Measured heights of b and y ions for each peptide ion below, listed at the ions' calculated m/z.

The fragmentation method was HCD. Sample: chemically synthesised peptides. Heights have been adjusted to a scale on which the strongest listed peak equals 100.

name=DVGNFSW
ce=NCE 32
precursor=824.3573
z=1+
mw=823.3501
mass/charge;rel. int. %;annotation
205.097;50;y1
215.103;100;b2
272.124;32;b3
292.129;60;y2
386.167;86;b4
439.198;11;y3
533.235;91;b5
620.267;10;b6

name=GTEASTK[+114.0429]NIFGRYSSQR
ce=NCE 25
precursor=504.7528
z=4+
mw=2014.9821
mass/charge;rel. int. %;annotation
159.076;12;b2
175.119;1;y1
288.119;3;b3
334.170;1;y8(3+)
359.156;2;b4
390.210;1;y3
427.217;16;y7(2+)
477.242;3;y4
490.592;4;y11(3+)
500.752;100;y8(2+)
524.274;8;y12(3+)
553.285;19;y13(3+)
557.294;20;y9(2+)
576.964;23;y14(3+)
582.288;3;b10(2+)
614.315;92;y10(2+)
614.631;19;b16(3+)
619.978;17;y15(3+)
640.305;1;y5
735.384;6;y11(2+)
785.908;3;y12(2+)
789.374;2;b7
829.424;7;y13(2+)
903.417;5;b8

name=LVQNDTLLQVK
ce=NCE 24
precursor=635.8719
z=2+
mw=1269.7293
mass/charge;rel. int. %;annotation
147.113;13;y1
213.160;50;b2
246.181;18;y2
341.218;26;b3
374.240;25;y3
455.261;4;b4
487.324;26;y4
529.796;100;y9(2+)
570.288;5;b5
579.330;18;y10(2+)
600.408;12;y5
671.336;2;b6
701.456;14;y6
784.420;3;b7
816.483;13;y7
897.504;2;b8
930.525;38;y8
1025.563;2;b9
1058.584;47;y9
1124.631;2;b10
1157.652;3;y10

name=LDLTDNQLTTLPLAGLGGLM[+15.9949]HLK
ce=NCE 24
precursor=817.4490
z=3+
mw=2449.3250
mass/charge;rel. int. %;annotation
147.113;4;y1
229.118;58;b2
342.202;42;b3
443.250;27;b4
506.784;12;y10(2+)
558.277;12;b5
611.852;100;y12(2+)
668.394;19;y13(2+)
672.320;12;b6
714.397;12;y6
718.918;27;y14(2+)
769.442;92;y15(2+)
771.418;81;y7
825.984;100;y16(2+)
884.502;12;y8
890.013;35;y17(2+)
913.463;8;b8
941.524;81;y9
947.035;42;y18(2+)
1004.548;81;y19(2+)
1012.561;38;y10
1055.072;92;y20(2+)
1111.614;23;y21(2+)
1169.128;12;y22(2+)
1222.698;73;y12
1228.642;19;b11

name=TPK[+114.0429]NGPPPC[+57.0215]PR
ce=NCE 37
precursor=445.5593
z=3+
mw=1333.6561
mass/charge;rel. int. %;annotation
175.119;8;y1
199.108;5;b2
272.172;14;y2
313.658;5;y5(2+)
432.202;7;y3
529.255;100;y4
555.289;5;b4
612.310;19;b5
626.308;70;y5
709.363;3;b6
723.361;5;y6
894.425;4;y8

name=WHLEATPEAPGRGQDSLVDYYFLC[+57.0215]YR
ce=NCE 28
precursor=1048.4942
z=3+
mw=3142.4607
mass/charge;rel. int. %;annotation
175.119;3;y1
324.146;87;b2
437.230;32;b3
566.272;12;b4
611.297;2;y4
637.309;8;b5
738.357;12;b6
758.365;2;y5
823.390;4;b15(2+)
921.429;5;y6
964.452;3;b8
1006.470;3;y16(2+)
1054.997;6;y17(2+)
1084.492;21;y7
1090.515;10;y18(2+)
1203.563;36;y20(2+)
1254.087;8;y21(2+)
1289.605;13;y22(2+)
1323.635;4;b23(2+)
1354.126;15;y23(2+)
1410.668;33;y24(2+)
1411.672;100;y10
1498.703;10;y11

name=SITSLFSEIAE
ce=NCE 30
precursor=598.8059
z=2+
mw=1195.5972
mass/charge;rel. int. %;annotation
148.060;100;y1
201.123;24;b2
219.098;86;y2
302.171;12;b3
332.182;9;y3
502.287;12;b5
548.256;8;y5
865.430;7;b8

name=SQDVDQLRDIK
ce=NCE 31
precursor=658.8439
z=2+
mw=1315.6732
mass/charge;rel. int. %;annotation
147.113;41;y1
216.098;54;b2
260.197;80;y2
331.125;61;b3
375.224;5;y3
430.193;4;b4
493.785;7;y8(2+)
529.249;6;b9(2+)
531.325;12;y4
551.299;15;y9(2+)
615.328;7;y10(2+)
644.409;6;y5
772.468;39;y6
887.495;53;y7
986.563;34;y8
1057.491;100;b9
1101.590;77;y9
1170.575;17;b10

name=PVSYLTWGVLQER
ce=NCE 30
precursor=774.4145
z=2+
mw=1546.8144
mass/charge;rel. int. %;annotation
175.119;10;y1
197.128;40;b2
284.160;34;b3
304.162;5;y2
432.220;8;y3
447.224;26;b4
545.304;13;y4
560.308;11;b5
644.373;8;y5
661.356;7;b6
701.394;55;y6
847.435;2;b7
887.473;56;y7
904.456;1;b8
988.521;100;y8
1101.605;45;y9
1264.668;22;y10
1351.700;76;y11
1450.769;7;y12

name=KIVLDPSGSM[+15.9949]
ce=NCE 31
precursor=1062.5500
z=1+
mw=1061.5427
mass/charge;rel. int. %;annotation
166.053;3;y1
242.186;3;b2
253.085;5;y2
310.107;7;y3
341.255;7;b3
397.139;5;y4
454.339;10;b4
494.192;100;y5
569.366;66;b5
609.218;18;y6
666.419;1;b6
722.303;5;y7
753.451;5;b7
810.472;5;b8
821.371;3;y8
897.504;11;b9
934.455;1;y9

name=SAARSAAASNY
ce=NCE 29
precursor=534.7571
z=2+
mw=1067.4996
mass/charge;rel. int. %;annotation
159.076;16;b2
182.081;42;y1
296.124;31;y2
343.683;26;b8(2+)
383.156;9;y3
387.199;15;b9(2+)
544.284;20;b6
615.321;57;b7
686.358;100;b8
773.390;74;b9
887.433;81;b10

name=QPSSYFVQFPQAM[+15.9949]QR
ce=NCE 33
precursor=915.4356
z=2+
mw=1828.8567
mass/charge;rel. int. %;annotation
175.119;16;y1
226.119;14;b2
303.178;11;y2
313.151;7;b3
400.183;2;b4
447.219;1;y7(2+)
450.213;10;y3
521.250;12;y4
563.246;3;b5
649.309;7;y5
710.314;4;b6
746.361;100;y6
809.383;4;b7
893.430;50;y7
1021.488;51;y8
1120.557;29;y9
1267.625;22;y10
1430.688;5;y11
1517.721;3;y12
1604.753;4;y13

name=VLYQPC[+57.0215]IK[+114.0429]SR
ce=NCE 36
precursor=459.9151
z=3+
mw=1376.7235
mass/charge;rel. int. %;annotation
175.119;11;y1
213.160;14;b2
262.151;12;y2
376.223;3;b3
389.205;3;y5(2+)
437.732;19;y6(2+)
504.289;33;y3
617.373;26;y4
777.404;30;y5
874.449;100;b7
1002.515;3;y7

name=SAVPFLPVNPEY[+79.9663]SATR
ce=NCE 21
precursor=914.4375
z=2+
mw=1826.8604
mass/charge;rel. int. %;annotation
258.145;2;b3
502.266;2;b5
607.266;3;y10(2+)
615.350;23;b6
663.808;3;y11(2+)
785.869;100;y13(2+)
811.471;2;b8
835.403;6;y14(2+)
903.361;4;y7
925.514;2;b9
1017.404;4;y8
1213.525;39;y10
1326.609;3;y11
1570.730;3;y13